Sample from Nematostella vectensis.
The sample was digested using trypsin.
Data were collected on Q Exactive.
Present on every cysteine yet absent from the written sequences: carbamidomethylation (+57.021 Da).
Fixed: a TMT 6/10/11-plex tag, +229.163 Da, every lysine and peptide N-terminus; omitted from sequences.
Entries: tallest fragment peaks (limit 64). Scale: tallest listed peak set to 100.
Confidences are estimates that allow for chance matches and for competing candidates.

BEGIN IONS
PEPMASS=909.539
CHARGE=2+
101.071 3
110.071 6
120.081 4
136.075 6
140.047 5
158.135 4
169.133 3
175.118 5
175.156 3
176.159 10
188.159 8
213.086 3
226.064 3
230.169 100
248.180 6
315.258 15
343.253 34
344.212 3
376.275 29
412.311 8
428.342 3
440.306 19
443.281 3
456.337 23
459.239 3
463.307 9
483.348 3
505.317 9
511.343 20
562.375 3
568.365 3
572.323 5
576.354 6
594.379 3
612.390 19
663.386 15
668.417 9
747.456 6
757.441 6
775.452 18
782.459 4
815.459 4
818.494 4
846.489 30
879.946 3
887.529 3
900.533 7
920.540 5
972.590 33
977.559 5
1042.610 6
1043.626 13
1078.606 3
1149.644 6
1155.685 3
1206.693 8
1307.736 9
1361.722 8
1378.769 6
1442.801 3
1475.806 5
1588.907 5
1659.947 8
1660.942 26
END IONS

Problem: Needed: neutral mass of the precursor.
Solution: 1817.063 Da, found by subtracting 1.00728 from the m/z and multiplying the difference by 2.

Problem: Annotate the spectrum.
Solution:
* 230.169 = tag ion
* 972.590 = y7
* 846.489 = b6
* 376.275 = y1
* 511.343 = b3
* 612.390 = b4
* 440.306 = b2
* 775.452 = b5
* 663.386 = y4
* 1043.626 = y8
* 1307.736 = y10
* 505.317 = y2
* 1206.693 = y9
* 412.311 = a2
* 900.533 = parent-H2O 2+
* 1042.610 = b8
* 1378.769 = y11
* 747.456 = a5
* 576.354 = y3
* 757.441 = b5-H2O
* 136.075 = Imm-Y
* 818.494 = a6
* 1442.801 = b12
* 1155.685 = b9
* 483.348 = a3
* 594.379 = b4-H2O

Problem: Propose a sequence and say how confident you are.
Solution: PLATYAPVISAEK (confidence 95%)

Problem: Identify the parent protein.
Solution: Tubulin alpha chain (NEMVEDRAFT_v1g202466, A7RUT1), residues 268 to 280; the same sequence is also encoded elsewhere (other genes: 13).

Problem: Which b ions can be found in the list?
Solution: b2, b3, b4, b5, b6, b8, b9 and b12.

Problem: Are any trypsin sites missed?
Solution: Missed cleavages: none.